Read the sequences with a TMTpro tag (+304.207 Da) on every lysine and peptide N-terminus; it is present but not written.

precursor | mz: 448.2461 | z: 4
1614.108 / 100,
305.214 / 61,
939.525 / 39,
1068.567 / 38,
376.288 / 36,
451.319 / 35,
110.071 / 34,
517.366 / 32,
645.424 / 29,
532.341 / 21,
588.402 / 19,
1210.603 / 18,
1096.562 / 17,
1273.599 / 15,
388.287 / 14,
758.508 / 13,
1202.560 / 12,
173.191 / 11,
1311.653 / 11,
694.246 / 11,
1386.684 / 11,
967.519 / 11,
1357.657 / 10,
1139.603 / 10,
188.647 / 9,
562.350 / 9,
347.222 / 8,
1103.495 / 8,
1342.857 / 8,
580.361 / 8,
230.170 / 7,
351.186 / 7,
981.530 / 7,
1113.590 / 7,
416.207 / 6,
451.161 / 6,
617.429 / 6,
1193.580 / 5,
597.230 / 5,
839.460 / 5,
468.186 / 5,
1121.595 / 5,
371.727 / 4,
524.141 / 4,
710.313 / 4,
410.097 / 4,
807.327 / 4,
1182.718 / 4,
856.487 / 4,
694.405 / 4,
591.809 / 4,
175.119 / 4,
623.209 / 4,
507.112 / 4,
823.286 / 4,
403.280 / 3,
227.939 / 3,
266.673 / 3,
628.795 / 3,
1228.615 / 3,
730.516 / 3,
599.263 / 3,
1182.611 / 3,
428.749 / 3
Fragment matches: none
Potential peptides: unidentified
Measured neutral mass: 1788.955 Da

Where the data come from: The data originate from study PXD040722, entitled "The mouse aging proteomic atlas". Sampled organism(s): Mus musculus. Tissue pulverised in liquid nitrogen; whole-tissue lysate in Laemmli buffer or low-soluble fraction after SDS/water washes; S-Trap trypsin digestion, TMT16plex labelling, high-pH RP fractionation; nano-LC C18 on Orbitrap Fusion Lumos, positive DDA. Experimental condition: strain: C57BL/6J; genotype: wild type; mixed in run: ages 6, 15, 24 and 30 months. Digest: trypsin. MS instrument: Orbitrap Fusion Lumos.